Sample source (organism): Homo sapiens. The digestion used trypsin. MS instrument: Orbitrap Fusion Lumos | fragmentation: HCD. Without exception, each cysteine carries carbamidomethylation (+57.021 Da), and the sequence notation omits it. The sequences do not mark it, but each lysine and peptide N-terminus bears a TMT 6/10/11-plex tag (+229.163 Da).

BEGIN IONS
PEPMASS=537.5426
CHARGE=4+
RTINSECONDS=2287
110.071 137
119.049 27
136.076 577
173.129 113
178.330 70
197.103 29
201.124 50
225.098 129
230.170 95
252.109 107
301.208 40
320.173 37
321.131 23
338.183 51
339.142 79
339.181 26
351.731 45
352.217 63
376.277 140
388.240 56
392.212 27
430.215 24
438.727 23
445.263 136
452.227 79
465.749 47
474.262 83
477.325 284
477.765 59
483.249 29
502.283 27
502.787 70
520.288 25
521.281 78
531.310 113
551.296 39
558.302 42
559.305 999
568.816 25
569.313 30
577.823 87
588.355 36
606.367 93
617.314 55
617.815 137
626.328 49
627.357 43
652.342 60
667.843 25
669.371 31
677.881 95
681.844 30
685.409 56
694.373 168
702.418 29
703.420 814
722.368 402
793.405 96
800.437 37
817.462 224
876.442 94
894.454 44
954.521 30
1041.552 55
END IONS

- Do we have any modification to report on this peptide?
  None to report.

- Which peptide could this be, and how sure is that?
  ASGNYATVISHNPETK, confident, 99%

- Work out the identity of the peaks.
  110.071 -> imm(H); 136.076 -> imm(Y); 173.129 -> TV-CO internal; 197.103 -> SH-CO internal; 201.124 -> TV internal; 225.098 -> SH internal; 230.170 -> intact tag; 252.109 -> HN internal; 301.208 -> b1; 320.173 -> ISH-H2O internal; 321.131 -> SHN-H2O internal; 338.183 -> ISH internal; 339.142 -> SHN internal; 352.217 -> y4²⁺; 376.277 -> y1; 388.240 -> b2; 445.263 -> b3; 452.227 -> ISHN internal; 477.325 -> y2; 477.765 -> y6²⁺; 521.281 -> y7²⁺; 531.310 -> a4; 559.305 -> b4; 568.816 -> y8-H2O²⁺; 569.313 -> y8-NH3²⁺; 577.823 -> y8²⁺; 588.355 -> y3-H2O; 606.367 -> y3; 627.357 -> y9²⁺; 669.371 -> y10-NH3²⁺; 677.881 -> y10²⁺; 685.409 -> y4-H2O; 694.373 -> a5; 703.420 -> y4; 722.368 -> b5; 793.405 -> b6; 800.437 -> y5-NH3; 817.462 -> y5; 876.442 -> b7-H2O; 894.454 -> b7; 954.521 -> y6; 1041.552 -> y7

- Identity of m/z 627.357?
  m/z 627.357 is due to y9²⁺, that is, the last 9 residues (VISHNPETK), charge 2+.

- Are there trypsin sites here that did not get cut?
  None were missed.